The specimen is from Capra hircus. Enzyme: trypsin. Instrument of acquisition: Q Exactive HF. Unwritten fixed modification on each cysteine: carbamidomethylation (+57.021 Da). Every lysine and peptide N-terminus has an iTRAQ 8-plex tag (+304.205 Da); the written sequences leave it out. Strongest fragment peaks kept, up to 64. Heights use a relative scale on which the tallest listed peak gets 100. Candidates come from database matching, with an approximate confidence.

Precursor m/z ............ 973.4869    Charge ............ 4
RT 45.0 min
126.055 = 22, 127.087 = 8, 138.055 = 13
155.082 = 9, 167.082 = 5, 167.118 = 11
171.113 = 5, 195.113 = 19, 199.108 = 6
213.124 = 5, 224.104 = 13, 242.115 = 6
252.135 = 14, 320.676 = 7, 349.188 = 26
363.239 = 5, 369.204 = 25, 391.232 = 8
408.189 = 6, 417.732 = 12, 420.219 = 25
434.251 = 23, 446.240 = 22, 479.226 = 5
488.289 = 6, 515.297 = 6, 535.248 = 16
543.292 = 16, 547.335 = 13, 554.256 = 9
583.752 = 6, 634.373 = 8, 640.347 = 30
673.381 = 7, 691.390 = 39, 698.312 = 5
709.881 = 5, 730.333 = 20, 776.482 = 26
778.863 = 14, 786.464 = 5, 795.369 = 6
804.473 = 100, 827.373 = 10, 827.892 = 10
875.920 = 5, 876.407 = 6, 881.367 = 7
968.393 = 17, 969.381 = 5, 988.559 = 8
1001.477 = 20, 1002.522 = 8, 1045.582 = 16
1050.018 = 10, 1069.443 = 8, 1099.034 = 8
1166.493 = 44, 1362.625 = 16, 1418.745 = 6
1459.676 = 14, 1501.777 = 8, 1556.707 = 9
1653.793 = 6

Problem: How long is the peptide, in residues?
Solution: A total of 39 residues.

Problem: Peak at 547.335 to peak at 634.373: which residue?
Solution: gap=87.038; residue=serine (S); residue mass=87.032

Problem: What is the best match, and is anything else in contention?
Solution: ELSGLPSGPSAGSGPPPPPPGPPPPPVPTSSGSDDSASR (99%)

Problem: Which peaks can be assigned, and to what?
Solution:
420.219 y(4)
535.248 y(5)
881.367 y(9)
968.393 y(10)
1069.443 y(11)
1166.493 y(12)
583.752 y(12) 2+
1362.625 y(14)
1459.676 y(15)
730.333 y(15) 2+
1556.707 y(16)
778.863 y(16) 2+
1653.793 y(17)
827.373 y(17) 2+
875.920 y(18) 2+
1001.477 y(21) 2+
1050.018 y(22) 2+
434.251 b(1)
547.335 b(2)
634.373 b(3)
691.390 b(4)
804.473 b(5)
988.559 b(7)
1045.582 b(8)
1501.777 b(14)
673.381 b(4)-H2O
786.464 b(5)-H2O
776.482 a(5)
127.087 internal GP-CO
155.082 internal GP
167.118 internal PP-CO
171.113 internal GL
195.113 internal PP
199.108 internal PT
224.104 internal PSG-H2O
242.115 internal PSG
252.135 internal GPP
349.188 internal GPPP
391.232 internal PPPV
446.240 internal PPPPG
488.289 internal PPPPV
543.292 internal PPPPPG

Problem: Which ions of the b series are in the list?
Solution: b1, b2, b3, b4, b5, b7, b8 and b14.

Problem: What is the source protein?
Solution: Adenylyl cyclase-associated protein (CAP1, A0A452FHV8), residues 216 to 254; number of other genes with the same peptide: 1.